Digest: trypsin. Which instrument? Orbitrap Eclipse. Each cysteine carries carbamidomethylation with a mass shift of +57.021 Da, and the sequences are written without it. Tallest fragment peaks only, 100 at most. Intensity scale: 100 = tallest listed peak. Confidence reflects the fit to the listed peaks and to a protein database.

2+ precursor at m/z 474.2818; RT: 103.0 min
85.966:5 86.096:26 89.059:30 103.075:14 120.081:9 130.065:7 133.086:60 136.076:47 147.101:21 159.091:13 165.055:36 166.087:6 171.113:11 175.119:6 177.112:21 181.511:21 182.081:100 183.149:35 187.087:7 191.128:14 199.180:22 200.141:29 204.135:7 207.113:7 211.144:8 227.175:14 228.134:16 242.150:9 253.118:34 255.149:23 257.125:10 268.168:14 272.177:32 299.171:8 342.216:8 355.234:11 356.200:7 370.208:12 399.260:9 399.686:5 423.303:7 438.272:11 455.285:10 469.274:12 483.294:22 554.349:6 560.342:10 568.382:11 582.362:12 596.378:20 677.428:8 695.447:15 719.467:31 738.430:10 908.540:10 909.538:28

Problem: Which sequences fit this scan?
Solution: QLQVLLAY, secure, 98%

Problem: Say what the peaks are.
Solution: 182.081 is y1 | 253.118 is y2 | 242.150 is b2 | 370.208 is b3 | 469.274 is b4 | 582.362 is b5 | 695.447 is b6 | 677.428 is b6-H2O | 342.216 is a3 | 86.096 is imm L/I | 136.076 is imm Y

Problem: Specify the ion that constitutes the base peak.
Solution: For m/z 182.081, the assignment is y1: the last residue (Y), charge 1+.

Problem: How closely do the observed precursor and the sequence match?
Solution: Against the calculated m/z of 474.2817, the error is +0.3 ppm.

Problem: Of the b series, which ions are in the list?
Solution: b2, b3, b4, b5 and b6.

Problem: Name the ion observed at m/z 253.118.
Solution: m/z 253.118 = y2; the last 2 residues (AY), charge 1+.